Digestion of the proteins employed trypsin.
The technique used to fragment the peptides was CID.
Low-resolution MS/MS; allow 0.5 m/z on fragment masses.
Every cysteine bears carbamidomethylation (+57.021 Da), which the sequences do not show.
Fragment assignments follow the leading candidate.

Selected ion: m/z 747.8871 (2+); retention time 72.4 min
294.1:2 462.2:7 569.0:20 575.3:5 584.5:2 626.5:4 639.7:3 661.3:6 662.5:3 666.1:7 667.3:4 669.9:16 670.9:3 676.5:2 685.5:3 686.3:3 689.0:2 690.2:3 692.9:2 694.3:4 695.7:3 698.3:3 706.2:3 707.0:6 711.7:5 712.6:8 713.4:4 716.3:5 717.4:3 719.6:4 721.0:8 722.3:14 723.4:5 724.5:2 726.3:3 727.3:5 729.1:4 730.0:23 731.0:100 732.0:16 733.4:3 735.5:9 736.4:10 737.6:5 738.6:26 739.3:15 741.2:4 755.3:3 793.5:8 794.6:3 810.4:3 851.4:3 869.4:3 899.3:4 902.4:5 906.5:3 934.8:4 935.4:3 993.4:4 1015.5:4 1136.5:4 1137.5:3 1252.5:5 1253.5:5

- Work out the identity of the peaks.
  - 462.2: y4+
- 575.3: y5+ +L
- 722.3: y6+ +F
- 793.5: y7+ +A
- 906.5: y8+ +L
- 993.4: y9+ +S
- 1252.5: y12+ +GSD
- 755.3: b8-H2O+
- 902.4: b9-H2O+
- 1015.5: b10-H2O+
- 738.6: p-H2O++
- 723.4: y6+ isotope
- 794.6: y7+ isotope
- 1253.5: y12+ isotope

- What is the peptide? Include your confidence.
  EIGSDSLAFLSLDK
Estimated probability: 99%
Could also be: none in contention

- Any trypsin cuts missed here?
  No site was missed.